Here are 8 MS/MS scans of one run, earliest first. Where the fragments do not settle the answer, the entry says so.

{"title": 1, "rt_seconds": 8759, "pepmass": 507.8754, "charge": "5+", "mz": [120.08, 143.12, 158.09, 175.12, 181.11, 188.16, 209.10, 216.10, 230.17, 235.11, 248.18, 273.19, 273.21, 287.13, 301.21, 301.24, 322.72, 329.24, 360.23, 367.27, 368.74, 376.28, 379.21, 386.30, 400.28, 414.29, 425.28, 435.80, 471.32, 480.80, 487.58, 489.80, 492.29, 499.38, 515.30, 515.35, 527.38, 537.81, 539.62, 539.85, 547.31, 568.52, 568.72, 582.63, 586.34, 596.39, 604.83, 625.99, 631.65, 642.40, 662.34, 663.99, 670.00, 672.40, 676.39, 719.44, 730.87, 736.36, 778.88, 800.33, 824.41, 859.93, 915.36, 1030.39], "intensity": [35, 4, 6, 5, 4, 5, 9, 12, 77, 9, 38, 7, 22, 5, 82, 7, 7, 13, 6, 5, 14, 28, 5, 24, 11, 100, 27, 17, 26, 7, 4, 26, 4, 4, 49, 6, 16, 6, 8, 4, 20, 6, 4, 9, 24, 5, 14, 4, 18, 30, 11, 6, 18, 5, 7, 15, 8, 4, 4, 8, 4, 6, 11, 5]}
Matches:
* (+229.16)-ALLDFERHDDDELGFRK(+229.16) with an M+1 precursor (confidence 99%)
Molecular formula: C107[13C]8H178N28[15N]2O34 | Explained intensity: 64% | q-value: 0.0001
Peak identities:
376.28  y1
368.74  y4²⁺
425.28  y5²⁺
489.80  y6²⁺
547.31  y7²⁺
604.83  y8²⁺
662.34  y9²⁺
730.87  y10²⁺
487.58  y10³⁺
539.62  y11³⁺
582.63  y12³⁺
631.65  y13³⁺
670.00  y14³⁺
301.21  b1
414.29  b2
527.38  b3
642.40  b4
537.81  b7²⁺
778.88  b11²⁺
515.35  y2-NH3
719.44  y4-NH3
480.80  y6-H2O²⁺
273.21  a1
386.30  a2
499.38  a3
120.08  F immonium
230.17  cleaved tag

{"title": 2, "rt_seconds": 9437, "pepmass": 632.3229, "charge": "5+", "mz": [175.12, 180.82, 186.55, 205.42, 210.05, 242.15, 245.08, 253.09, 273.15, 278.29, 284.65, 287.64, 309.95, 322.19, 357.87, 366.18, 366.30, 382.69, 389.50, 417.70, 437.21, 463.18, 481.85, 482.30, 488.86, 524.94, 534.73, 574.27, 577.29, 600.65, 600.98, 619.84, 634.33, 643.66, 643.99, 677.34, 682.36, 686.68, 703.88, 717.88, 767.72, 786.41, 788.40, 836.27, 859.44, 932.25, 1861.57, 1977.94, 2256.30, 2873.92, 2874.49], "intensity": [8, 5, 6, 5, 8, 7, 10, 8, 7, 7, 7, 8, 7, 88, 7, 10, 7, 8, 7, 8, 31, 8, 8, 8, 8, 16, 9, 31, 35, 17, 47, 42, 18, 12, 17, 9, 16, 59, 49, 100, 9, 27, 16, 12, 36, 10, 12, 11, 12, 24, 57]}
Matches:
* (+229.16)-GEAGERGPP(+15.99)GLPAHLDEELQATLHDFR (confidence 70%)
Peak identities:
175.12  y1
322.19  y2
437.21  y3
574.27  y4
287.64  y4²⁺
788.40  y6
859.44  y7
577.29  b10²⁺
682.36  b12²⁺
717.88  b13²⁺
786.41  b14²⁺
600.65  b16³⁺
643.66  b17³⁺
686.68  b18³⁺
242.15  internal LQ
245.08  internal DE
253.09  internal HD
366.18  internal HLD
643.99  b17³⁺+i

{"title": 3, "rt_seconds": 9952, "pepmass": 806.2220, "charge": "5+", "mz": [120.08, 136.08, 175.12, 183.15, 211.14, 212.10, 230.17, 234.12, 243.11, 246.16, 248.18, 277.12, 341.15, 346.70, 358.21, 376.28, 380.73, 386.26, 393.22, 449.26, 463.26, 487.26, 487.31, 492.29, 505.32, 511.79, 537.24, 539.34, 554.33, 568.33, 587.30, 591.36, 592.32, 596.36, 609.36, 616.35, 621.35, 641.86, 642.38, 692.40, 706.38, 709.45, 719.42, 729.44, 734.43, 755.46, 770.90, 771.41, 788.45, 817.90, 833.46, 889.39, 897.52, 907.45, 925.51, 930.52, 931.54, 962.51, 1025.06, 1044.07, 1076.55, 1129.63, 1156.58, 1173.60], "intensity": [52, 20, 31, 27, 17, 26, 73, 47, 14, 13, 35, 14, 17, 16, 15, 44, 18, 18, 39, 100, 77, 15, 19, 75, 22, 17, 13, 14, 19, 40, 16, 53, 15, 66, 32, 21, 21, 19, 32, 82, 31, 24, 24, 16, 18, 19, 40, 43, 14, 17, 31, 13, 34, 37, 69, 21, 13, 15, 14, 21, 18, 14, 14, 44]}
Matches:
* (+229.16)-FSQM(+15.99)LHPIFEEASDVIK(+229.16)EEFPNENQVVFAR with an M+2 precursor (confidence 80%)
* (+229.16)-FSQMLHP(+15.99)IFEEASDVIK(+229.16)EEFPNENQVVFAR with an M+2 precursor (confidence 10%)
The site of the modification is ambiguous.
Peak identities, assuming the first:
175.12  y1
246.16  y2
393.22  y3
492.29  y4
591.36  y5
719.42  y6
833.46  y7
962.51  y8
1076.55  y9
1173.60  y10
587.30  y10²⁺
1025.06  y15²⁺
1156.58  y10-NH3
788.45  b5-CH4SO
925.51  b6-CH4SO
341.15  internal PNE
358.21  internal PIF
487.26  internal PIFE
616.35  internal K(+229.16)EE
729.44  internal IK(+229.16)EE
120.08  F immonium
230.17  cleaved tag

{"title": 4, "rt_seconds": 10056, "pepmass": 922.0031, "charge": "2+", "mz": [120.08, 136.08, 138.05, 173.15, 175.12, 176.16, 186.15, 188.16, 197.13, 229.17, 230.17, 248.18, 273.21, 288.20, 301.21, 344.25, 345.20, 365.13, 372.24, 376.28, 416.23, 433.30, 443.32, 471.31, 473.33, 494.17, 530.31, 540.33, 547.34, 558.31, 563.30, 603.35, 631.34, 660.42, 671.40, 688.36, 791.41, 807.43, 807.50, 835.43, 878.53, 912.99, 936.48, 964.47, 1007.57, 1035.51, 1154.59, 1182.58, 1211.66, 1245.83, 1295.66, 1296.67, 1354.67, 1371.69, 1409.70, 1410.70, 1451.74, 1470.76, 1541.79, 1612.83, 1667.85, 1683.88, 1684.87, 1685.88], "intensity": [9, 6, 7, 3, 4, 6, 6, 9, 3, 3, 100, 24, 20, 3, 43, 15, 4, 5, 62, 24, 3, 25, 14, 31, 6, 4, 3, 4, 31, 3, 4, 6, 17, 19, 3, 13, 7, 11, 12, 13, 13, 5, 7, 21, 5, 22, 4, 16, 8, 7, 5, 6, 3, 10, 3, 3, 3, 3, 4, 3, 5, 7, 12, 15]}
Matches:
* (+229.16)-AAVC(+57.02)GFEAFINGK(+229.16) with an M+1 precursor (confidence 99%)
Molecular formula: C78[13C]8H134N18[15N]2O22S | Explained intensity: 76% | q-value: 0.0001
Peak identities:
376.28  y1
433.30  y2
547.34  y3
660.42  y4
878.53  y6
1007.57  y7
1211.66  y9
1371.69  y10
1470.76  y11
1541.79  y12
301.21  b1
372.24  b2
471.31  b3
631.34  b4
688.36  b5
835.43  b6
964.47  b7
1035.51  b8
1182.58  b9
1295.66  b10
1409.70  b11
530.31  y3-NH3
1354.67  y10-NH3
273.21  a1
344.25  a2
443.32  a3
603.35  a4
936.48  a7
1154.59  a9
912.99  precursor-NH3²⁺
365.13  internal C(+57.02)GF
494.17  internal C(+57.02)GFE
120.08  F immonium
230.17  cleaved tag
1296.67  b10+i
1410.70  b11+i

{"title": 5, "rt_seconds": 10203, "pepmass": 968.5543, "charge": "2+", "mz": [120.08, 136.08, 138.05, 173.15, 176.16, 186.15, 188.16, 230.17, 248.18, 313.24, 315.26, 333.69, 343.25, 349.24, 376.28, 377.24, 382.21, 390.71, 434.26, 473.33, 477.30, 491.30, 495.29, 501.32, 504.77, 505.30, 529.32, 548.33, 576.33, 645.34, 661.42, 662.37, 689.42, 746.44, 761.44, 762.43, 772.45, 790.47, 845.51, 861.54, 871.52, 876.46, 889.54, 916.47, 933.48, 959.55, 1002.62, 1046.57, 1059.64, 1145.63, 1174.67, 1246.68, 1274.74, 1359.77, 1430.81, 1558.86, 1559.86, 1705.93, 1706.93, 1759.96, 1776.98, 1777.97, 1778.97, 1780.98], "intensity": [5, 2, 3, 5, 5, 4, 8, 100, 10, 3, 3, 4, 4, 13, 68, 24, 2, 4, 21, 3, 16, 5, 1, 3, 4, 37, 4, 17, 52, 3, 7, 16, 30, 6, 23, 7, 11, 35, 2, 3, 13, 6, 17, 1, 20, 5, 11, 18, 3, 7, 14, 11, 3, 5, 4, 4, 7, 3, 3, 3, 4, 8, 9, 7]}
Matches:
* (+229.16)-FGAALTVLGDVNGDK(+229.16) with an M+1 precursor (confidence 99%)
Molecular formula: C81[13C]8H145N19[15N]2O26 | Explained intensity: 83% | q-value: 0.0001
Peak identities:
376.28  y1
491.30  y2
548.33  y3
662.37  y4
761.44  y5
876.46  y6
933.48  y7
1046.57  y8
1145.63  y9
1246.68  y10
1359.77  y11
1430.81  y12
1558.86  y14
377.24  b1
434.26  b2
505.30  b3
576.33  b4
689.42  b5
790.47  b6
889.54  b7
1002.62  b8
1059.64  b9
1174.67  b10
645.34  y4-NH3
772.45  b6-H2O
871.52  b7-H2O
349.24  a1
477.30  a3
661.42  a5
861.54  a7
120.08  F immonium
230.17  cleaved tag
1559.86  y14+i

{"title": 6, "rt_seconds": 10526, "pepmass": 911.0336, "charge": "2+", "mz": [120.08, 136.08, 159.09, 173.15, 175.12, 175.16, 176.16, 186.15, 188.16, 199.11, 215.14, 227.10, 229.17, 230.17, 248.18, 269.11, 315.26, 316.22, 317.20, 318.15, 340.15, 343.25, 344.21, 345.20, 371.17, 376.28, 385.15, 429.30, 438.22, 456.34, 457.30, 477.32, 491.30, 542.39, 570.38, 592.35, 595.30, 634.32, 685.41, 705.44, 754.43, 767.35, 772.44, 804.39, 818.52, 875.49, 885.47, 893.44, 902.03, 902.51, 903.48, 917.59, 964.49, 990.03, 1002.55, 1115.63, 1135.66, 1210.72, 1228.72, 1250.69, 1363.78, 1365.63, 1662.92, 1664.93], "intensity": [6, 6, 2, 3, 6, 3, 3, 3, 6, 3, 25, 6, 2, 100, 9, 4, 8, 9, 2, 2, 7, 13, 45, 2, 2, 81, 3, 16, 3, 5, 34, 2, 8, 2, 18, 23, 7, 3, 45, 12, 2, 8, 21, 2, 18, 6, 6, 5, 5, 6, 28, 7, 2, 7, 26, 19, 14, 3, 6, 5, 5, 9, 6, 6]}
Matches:
* (+229.16)-NLLDSMVLITDK(+229.16) with an M+1 precursor (confidence 99%)
Molecular formula: C75[13C]8H144N16[15N]2O24S | Explained intensity: 77% | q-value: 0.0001
Peak identities:
376.28  y1
491.30  y2
592.35  y3
705.44  y4
818.52  y5
917.59  y6
1135.66  y8
1250.69  y9
1363.78  y10
344.21  b1
457.30  b2
570.38  b3
685.41  b4
772.44  b5
903.48  b6
1002.55  b7
1115.63  b8
1228.72  b9
754.43  b5-H2O
885.47  b6-H2O
316.22  a1
429.30  a2
542.39  a3
875.49  a6
902.03  precursor-NH3²⁺
215.14  internal IT
318.15  internal SMV
230.17  cleaved tag

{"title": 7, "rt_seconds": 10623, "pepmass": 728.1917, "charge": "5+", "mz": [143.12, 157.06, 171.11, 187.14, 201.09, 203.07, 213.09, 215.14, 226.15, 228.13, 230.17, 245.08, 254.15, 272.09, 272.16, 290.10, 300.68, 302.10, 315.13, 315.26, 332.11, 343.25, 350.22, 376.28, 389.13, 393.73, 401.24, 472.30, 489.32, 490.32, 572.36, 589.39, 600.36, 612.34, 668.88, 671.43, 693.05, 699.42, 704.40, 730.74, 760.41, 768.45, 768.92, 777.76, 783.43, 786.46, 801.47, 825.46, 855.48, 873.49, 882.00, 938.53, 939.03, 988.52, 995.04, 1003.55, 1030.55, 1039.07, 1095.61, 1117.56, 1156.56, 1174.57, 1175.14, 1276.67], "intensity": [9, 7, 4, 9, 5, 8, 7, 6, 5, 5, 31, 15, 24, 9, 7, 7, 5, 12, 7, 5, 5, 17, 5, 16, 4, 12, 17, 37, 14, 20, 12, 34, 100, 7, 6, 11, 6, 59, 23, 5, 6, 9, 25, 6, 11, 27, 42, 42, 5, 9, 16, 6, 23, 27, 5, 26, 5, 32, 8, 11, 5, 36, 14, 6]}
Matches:
* (+229.16)-LEQVSSDEGIGTLAENLLEALREHPDVNK(+229.16) with an M+2 precursor (confidence 99%)
Molecular formula: C151[13C]8H262N40[15N]2O54 | Explained intensity: 90% | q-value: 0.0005
Peak identities:
376.28  y1
490.32  y2
589.39  y3
801.47  y5
401.24  y5²⁺
938.53  y6
612.34  y8²⁺
668.88  y9²⁺
768.92  y11²⁺
825.46  y12²⁺
882.00  y13²⁺
939.03  y14²⁺
1003.55  y15²⁺
1039.07  y16²⁺
693.05  y16³⁺
1095.61  y17²⁺
730.74  y17³⁺
783.43  y19³⁺
343.25  b1
472.30  b2
600.36  b3
699.42  b4
786.46  b5
873.49  b6
988.52  b7
1117.56  b8
1174.57  b9
760.41  y11-NH3²⁺
995.04  y15-NH3²⁺
1030.55  y16-NH3²⁺
768.45  b5-H2O
855.48  b6-H2O
1156.56  b9-H2O
315.26  a1
572.36  a3
671.43  a4
143.12  internal GI-CO
171.11  internal GI
187.14  internal TL-CO
201.09  internal AE
203.07  internal SD
213.09  internal PD
215.14  internal TL
228.13  internal QV
245.08  internal DE
254.15  internal IGT-H2O
272.09  internal SSD-H2O
272.16  internal IGT
290.10  internal SSD
302.10  internal DEG
315.13  internal AEN
332.11  internal SDE
389.13  internal SDEG
230.17  cleaved tag

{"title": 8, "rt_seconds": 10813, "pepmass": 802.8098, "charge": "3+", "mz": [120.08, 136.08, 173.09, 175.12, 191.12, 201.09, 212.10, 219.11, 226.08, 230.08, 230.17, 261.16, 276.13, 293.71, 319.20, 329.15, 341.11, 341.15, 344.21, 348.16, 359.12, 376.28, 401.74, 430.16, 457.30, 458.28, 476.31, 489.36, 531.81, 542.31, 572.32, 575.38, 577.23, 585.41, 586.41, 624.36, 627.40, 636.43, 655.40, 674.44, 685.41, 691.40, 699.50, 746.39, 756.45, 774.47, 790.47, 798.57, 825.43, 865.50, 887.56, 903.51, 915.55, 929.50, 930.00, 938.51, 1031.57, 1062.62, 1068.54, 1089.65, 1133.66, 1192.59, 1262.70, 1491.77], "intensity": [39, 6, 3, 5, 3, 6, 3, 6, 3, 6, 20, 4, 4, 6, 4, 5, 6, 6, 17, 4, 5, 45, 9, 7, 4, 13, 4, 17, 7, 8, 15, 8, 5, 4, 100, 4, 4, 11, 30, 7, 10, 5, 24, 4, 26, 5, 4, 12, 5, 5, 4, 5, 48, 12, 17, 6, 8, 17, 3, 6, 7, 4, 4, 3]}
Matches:
* (+229.16)-GGLDLAFQLATPNEIFLK(+229.16) with an M+1 precursor (confidence 90%)
Molecular formula: C107[13C]8H183N23[15N]2O30 | Explained intensity: 32% | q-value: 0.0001
Peak identities:
376.28  y1
489.36  y2
636.43  y3
1089.65  y7
344.21  b2
457.30  b3
572.32  b4
685.41  b5
756.45  b6
903.51  b7
1031.57  b8
341.15  internal PNE
120.08  F immonium
230.17  cleaved tag

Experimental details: The sample was obtained from Homo sapiens. Recorded for this sample: material: lung tissue; clinical group: never-smoker lung adenocarcinoma without EGFR or ALK alteration; extract: tryptic peptides, high-pH reversed-phase fraction, global proteome; fraction: 18. The proteins had been digested by trypsin. Recorded with HCD fragmentation (instrument: Q Exactive).